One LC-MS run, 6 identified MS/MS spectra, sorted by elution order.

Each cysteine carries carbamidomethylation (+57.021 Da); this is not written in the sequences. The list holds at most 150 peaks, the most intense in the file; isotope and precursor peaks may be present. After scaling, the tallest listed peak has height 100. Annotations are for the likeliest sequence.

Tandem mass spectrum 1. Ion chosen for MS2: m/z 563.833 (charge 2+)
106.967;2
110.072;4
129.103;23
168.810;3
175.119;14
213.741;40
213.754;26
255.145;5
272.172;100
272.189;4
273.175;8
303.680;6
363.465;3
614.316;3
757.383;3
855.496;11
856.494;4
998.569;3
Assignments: 175.119 = y1, 272.172 = y2, 757.383 = y7, 998.569 = y9, 855.496 = b8, 255.145 = y2-NH3, 273.175 = y2 13C, 856.494 = b8 13C
Top candidate: KIKAAVEDPR
How sure: probable
Could also be: none found
Modifications: none | Calculated monoisotopic mass: 1125.6506 Da | Bonds covered: 4 of 9 | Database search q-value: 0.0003 | Taxon: Homo sapiens | Precursor neutral mass: 1125.651 Da

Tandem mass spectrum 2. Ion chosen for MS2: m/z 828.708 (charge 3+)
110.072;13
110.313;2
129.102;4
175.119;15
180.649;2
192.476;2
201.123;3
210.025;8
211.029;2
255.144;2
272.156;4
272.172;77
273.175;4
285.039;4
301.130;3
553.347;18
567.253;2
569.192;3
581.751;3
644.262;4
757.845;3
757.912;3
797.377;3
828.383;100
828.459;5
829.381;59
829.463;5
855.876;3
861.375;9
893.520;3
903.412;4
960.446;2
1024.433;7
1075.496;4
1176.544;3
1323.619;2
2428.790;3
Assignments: 175.119 = y1, 272.172 = y2, 903.412 = y8, 1075.496 = y10, 1176.544 = y11, 1323.619 = y12, 861.375 = b7, 1024.433 = b8, 855.876 = b14²⁺, 255.144 = y2-NH3, 797.377 = b7-CH4SO, 960.446 = b8-CH4SO, 201.123 = a2, 301.130 = internal YH, 110.072 = imm H, 273.175 = y2 13C
Top candidate: DLDRVM[Oxidation]DYHFTTAEASTQDPR
How sure: probable
Could also be: none found
Modifications: oxidation on M6 | Calculated monoisotopic mass: 2483.1023 Da | Bonds covered: 9 of 20 | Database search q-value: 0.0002 | Taxon: Homo sapiens | Precursor neutral mass: 2483.102 Da

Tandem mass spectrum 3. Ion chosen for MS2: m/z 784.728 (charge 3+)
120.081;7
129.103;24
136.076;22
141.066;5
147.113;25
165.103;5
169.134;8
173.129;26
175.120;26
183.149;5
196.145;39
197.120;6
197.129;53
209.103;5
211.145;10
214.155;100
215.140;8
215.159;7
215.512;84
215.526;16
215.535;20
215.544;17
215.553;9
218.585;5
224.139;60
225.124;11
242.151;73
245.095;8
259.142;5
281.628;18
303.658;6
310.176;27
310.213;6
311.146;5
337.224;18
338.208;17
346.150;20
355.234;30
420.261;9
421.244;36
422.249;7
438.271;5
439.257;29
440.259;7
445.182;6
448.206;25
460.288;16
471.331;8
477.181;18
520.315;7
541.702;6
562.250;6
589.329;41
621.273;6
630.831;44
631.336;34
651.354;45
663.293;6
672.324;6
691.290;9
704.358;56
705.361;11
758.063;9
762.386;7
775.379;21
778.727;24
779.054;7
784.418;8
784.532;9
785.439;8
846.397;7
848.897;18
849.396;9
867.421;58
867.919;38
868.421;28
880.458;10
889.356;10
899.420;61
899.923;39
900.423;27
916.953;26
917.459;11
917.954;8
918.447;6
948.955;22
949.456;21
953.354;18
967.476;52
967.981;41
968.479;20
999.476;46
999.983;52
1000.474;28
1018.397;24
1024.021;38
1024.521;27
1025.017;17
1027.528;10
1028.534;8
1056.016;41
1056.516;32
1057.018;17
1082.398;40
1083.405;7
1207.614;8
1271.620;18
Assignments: 175.120 = y1, 460.288 = y4, 589.329 = y5, 704.358 = y6, 630.831 = y11²⁺, 775.379 = y14²⁺, 848.897 = y15²⁺, 899.420 = y16²⁺, 948.955 = y17²⁺, 999.476 = y18²⁺, 1056.016 = y19²⁺, 242.151 = b2, 355.234 = b3, 259.142 = y2-NH3, 165.103 = y3-H2O²⁺, 867.421 = y16-CH4SO²⁺, 916.953 = y17-CH4SO²⁺, 967.476 = y18-CH4SO²⁺, 1024.021 = y19-CH4SO²⁺, 224.139 = b2-H2O, 225.124 = b2-NH3, 337.224 = b3-H2O, 338.208 = b3-NH3, 438.271 = b4-H2O, 439.257 = b4-NH3, 1028.534 = b10-CH4SO, 214.155 = a2, 778.727 = prec-H2O³⁺, 197.129 = internal IT-H2O, 215.140 = internal IT, 215.159 = a2 13C, 440.259 = b4-NH3 13C, 631.336 = y11²⁺ 13C, 705.361 = y6 13C, 779.054 = prec-H2O³⁺ 13C, 849.396 = y15²⁺ 13C, 867.919 = y16-CH4SO²⁺ 13C, 868.421 = y16-CH4SO²⁺ 13C2, 899.923 = y16²⁺ 13C, 900.423 = y16²⁺ 13C2, 917.459 = y17-CH4SO²⁺ 13C, 917.954 = y17-CH4SO²⁺ 13C2, 949.456 = y17²⁺ 13C, 967.981 = y18-CH4SO²⁺ 13C, 968.479 = y18-CH4SO²⁺ 13C2, 999.983 = y18²⁺ 13C, 1024.521 = y19-CH4SO²⁺ 13C, 1025.017 = y19-CH4SO²⁺ 13C2, 1056.516 = y19²⁺ 13C, 1057.018 = y19²⁺ 13C2
Top candidate: QLITVTM[Oxidation]SSDSRVVDDELATR
How sure: secure
Could also be: none found
Modifications: oxidation on M7 | Calculated monoisotopic mass: 2351.1639 Da | Bonds covered: 11 of 20 | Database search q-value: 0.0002 | Taxon: Homo sapiens | Precursor neutral mass: 2351.162 Da

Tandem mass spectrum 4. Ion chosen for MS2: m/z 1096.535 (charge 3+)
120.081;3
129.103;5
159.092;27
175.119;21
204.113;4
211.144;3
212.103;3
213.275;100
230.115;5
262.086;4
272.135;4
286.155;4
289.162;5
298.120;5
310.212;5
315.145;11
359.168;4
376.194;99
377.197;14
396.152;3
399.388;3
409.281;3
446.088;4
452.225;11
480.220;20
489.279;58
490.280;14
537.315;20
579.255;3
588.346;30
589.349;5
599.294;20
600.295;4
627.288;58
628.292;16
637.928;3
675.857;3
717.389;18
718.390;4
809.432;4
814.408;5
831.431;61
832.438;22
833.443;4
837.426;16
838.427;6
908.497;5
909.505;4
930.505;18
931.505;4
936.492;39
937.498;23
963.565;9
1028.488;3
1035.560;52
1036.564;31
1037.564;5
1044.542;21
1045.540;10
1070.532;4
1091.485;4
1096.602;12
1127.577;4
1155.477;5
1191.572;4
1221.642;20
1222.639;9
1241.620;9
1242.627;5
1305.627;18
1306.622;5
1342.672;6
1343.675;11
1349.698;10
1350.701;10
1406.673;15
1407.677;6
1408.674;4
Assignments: 175.119 = y1, 289.162 = y2, 376.194 = y3, 489.279 = y4, 588.346 = y5, 717.389 = y6, 831.431 = y7, 930.505 = y8, 1044.542 = y9, 1191.572 = y10, 1305.627 = y11, 1406.673 = y12, 480.220 = b4, 627.288 = b5, 837.426 = b7, 936.492 = b8, 1035.560 = b9, 1221.642 = b10, 1349.698 = b11, 272.135 = y2-NH3, 359.168 = y3-NH3, 814.408 = y7-NH3, 1127.577 = y10-CH4SO, 1241.620 = y11-CH4SO, 1342.672 = y12-CH4SO, 452.225 = a4, 599.294 = a5, 809.432 = a7, 908.497 = a8, 211.144 = internal PL, 212.103 = internal QT-H2O, 230.115 = internal QT, 262.086 = internal NM[Oxidation], 286.155 = internal VW, 310.212 = internal PLV, 315.145 = internal WQ, 409.281 = internal PLVV, 120.081 = imm F, 159.092 = imm W, 377.197 = y3 13C, 490.280 = y4 13C, 589.349 = y5 13C, 600.295 = a5 13C, 628.292 = b5 13C, 718.390 = y6 13C, 832.438 = y7 13C, 833.443 = y7 13C2, 838.427 = b7 13C, 909.505 = a8 13C, 931.505 = y8 13C, 937.498 = b8 13C, 1036.564 = b9 13C, 1037.564 = b9 13C2, 1045.540 = y9 13C, 1222.639 = b10 13C, 1242.627 = y11-CH4SO 13C, 1306.622 = y11 13C, 1343.675 = y12-CH4SO 13C, 1350.701 = b11 13C, 1407.677 = y12 13C, 1408.674 = y12 13C2
Top candidate: LNDHFPLVVWQTGSGTQTNM[Oxidation]NVNEVISNR via the M+1 peak
How sure: probable
Could also be: none found
Modifications: oxidation on M20 | Calculated monoisotopic mass: 3285.5837 Da | Bonds covered: 19 of 28 | Precursor neutral mass: 3286.583 Da (M+1 peak)

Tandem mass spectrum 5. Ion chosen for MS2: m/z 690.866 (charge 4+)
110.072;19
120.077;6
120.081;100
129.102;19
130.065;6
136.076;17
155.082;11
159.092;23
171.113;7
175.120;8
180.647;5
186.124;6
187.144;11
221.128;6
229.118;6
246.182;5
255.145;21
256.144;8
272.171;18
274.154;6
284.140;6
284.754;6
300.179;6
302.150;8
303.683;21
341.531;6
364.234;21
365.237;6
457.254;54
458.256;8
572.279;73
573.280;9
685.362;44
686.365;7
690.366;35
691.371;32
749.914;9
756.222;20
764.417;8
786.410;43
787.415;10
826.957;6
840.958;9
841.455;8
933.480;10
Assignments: 175.120 = y1, 272.171 = y2, 457.254 = y4, 572.279 = y5, 685.362 = y6, 786.410 = y7, 933.480 = y8, 364.234 = b3, 840.958 = b14²⁺, 255.145 = y2-NH3, 155.082 = internal PG, 229.118 = internal LD, 256.144 = internal PW-CO, 284.140 = internal PW, 302.150 = internal PGF, 110.072 = imm H, 120.081 = imm F, 159.092 = imm W, 365.237 = b3 13C, 458.256 = y4 13C, 573.280 = y5 13C, 686.365 = y6 13C, 787.415 = y7 13C, 841.455 = b14²⁺ 13C
Top candidate: ILHIKHWLDSPWPGFFTLDGQPR
How sure: probable
Could also be: none found
Modifications: none | Calculated monoisotopic mass: 2759.4336 Da | Bonds covered: 9 of 22 | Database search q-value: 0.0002 | Taxon: Homo sapiens | Precursor neutral mass: 2759.435 Da

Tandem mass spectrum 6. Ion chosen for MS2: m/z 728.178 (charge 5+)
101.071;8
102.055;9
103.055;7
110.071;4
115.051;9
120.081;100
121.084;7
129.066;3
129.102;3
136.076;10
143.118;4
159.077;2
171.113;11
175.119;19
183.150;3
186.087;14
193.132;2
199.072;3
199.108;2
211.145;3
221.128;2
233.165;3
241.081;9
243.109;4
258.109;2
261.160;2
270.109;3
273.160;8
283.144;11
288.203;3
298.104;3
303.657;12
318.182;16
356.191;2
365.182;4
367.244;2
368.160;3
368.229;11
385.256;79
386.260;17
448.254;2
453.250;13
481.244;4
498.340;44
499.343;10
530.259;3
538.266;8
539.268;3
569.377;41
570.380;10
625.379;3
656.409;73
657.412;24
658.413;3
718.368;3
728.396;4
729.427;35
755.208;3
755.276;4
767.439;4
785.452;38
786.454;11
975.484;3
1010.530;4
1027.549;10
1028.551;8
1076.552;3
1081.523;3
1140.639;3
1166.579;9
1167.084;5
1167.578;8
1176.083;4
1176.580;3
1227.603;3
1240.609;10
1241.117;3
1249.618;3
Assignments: 175.119 = y1, 288.203 = y2, 385.256 = y3, 193.132 = y3²⁺, 498.340 = y4, 569.377 = y5, 656.409 = y6, 785.452 = y7, 1027.549 = y10, 1140.639 = y11, 171.113 = b2, 318.182 = b3, 481.244 = b4, 538.266 = b5, 975.484 = b17²⁺, 367.244 = y3-H2O, 368.229 = y3-NH3, 767.439 = y7-H2O, 448.254 = y8-H2O²⁺, 1010.530 = y10-NH3, 1166.579 = b21-H2O²⁺, 1240.609 = b22-NH3²⁺, 143.118 = a2, 453.250 = a4, 115.051 = internal GG, 159.077 = internal SA, 183.150 = internal LP-CO, 186.087 = internal GQ, 199.108 = internal PT, 211.145 = internal LP, 233.165 = internal FI-CO, 243.109 = internal GGQ, 258.109 = internal QE, 261.160 = internal FI, 356.191 = internal IGGQ, 368.160 = internal GFY, 101.071 = imm Q, 102.055 = imm E, 110.071 = imm H, 120.081 = imm F, 136.076 = imm Y, 121.084 = imm F 13C, 386.260 = y3 13C, 499.343 = y4 13C, 539.268 = b5 13C, 570.380 = y5 13C, 657.412 = y6 13C, 658.413 = y6 13C2, 786.454 = y7 13C, 1028.551 = y10 13C, 1167.084 = b21-H2O²⁺ 13C, 1167.578 = b21-H2O²⁺ 13C2, 1241.117 = b22-NH3²⁺ 13C
Top candidate: LGFYGLDESDLDKVFHLPTTTFIGGQESALPLR
How sure: probable
Could also be: none found
Modifications: none | Calculated monoisotopic mass: 3635.8512 Da | Bonds covered: 14 of 32 | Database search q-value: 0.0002 | Taxon: Homo sapiens | Precursor neutral mass: 3635.854 Da

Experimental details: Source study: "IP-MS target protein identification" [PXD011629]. Experimental condition: material: SDS-PAGE gel band of immunoprecipitate; treatment: immunoprecipitation with monoclonal antibody; extract: antibody pull-down, in-gel digest. The digesting enzyme was trypsin. Dissociation method: HCD.